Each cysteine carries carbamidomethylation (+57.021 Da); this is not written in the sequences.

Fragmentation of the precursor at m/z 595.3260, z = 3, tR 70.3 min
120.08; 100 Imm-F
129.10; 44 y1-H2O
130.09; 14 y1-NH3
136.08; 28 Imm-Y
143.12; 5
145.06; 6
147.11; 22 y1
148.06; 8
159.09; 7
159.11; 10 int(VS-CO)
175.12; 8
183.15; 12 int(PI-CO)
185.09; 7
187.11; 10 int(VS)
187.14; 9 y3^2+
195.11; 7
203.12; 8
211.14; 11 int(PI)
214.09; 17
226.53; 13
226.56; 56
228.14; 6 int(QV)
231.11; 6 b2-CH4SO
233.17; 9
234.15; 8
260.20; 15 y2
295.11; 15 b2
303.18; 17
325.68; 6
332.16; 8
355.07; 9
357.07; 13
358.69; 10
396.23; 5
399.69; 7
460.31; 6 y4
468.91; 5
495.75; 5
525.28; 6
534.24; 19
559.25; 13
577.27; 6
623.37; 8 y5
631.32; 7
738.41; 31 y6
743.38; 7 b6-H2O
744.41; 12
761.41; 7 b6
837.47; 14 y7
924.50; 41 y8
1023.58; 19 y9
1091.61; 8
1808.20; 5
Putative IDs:
1. FM[+15.9949]KPIQVSVDYSLLK, secure
Elemental formula: C83H134N18O23S; Calculated mass: 1782.9590 Da; Precursor mass error: -1.6 ppm; Bond coverage: 10 of 14; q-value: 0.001; Taxon: Fervidobacterium changbaicum; Measured neutral mass: 1782.956 Da

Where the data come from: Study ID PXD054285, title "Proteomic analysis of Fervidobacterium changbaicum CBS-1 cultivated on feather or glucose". The specimen is from Fervidobacterium changbaicum. Experimental condition: strain: CBS-1; genome: CP026721. Digestion was done with trypsin. For these measurements the instrument was Orbitrap Exploris 480.